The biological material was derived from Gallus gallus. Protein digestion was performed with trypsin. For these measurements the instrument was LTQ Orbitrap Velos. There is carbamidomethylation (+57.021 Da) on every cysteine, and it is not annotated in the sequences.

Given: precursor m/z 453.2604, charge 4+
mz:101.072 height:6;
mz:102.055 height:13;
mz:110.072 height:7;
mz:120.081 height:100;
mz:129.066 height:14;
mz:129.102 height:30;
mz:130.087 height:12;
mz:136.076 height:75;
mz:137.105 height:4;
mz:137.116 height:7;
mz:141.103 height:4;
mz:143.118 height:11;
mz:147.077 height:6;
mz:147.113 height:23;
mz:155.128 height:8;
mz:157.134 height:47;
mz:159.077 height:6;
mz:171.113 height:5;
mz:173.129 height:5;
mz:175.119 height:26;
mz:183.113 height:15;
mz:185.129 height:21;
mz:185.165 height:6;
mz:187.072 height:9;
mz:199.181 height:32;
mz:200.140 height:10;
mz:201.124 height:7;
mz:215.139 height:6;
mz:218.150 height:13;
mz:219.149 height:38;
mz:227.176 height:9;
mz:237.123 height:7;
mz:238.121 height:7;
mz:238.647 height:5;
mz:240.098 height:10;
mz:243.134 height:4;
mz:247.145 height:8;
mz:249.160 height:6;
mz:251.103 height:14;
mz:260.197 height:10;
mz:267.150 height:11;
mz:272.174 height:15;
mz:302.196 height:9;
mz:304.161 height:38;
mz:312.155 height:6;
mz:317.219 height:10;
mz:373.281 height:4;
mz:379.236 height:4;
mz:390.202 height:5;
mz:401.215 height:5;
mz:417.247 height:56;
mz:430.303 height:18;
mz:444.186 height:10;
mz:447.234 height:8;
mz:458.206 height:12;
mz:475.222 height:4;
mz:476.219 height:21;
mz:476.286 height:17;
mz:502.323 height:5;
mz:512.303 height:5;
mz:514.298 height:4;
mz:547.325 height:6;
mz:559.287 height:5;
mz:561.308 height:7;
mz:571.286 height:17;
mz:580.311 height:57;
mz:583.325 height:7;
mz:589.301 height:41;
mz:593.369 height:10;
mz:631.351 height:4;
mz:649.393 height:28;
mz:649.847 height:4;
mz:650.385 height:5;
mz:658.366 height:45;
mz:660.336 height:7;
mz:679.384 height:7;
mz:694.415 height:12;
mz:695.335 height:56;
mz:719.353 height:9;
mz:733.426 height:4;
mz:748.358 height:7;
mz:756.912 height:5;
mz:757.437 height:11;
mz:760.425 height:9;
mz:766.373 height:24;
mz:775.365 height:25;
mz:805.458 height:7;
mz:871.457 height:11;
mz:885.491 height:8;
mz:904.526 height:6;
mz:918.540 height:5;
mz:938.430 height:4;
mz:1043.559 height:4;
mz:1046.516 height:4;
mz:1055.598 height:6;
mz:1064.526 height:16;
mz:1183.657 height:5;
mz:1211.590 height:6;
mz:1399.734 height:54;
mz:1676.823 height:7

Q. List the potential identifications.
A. AILITDQHLYKLEPR - secure

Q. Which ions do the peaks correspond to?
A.
immonium Q	101.072
immonium E	102.055
immonium H	110.072
immonium Y	136.076
a2	157.134
y1	175.119
b2	185.129
y2	272.174
y3	401.215
y4	514.298
y9-H2O^2	583.325
y10^2	649.847
y12^2	756.912
y6	805.458
y7	918.540
y8	1055.598
y9	1183.657
y11	1399.734

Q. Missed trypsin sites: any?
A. The number of missed sites is 1: after K11.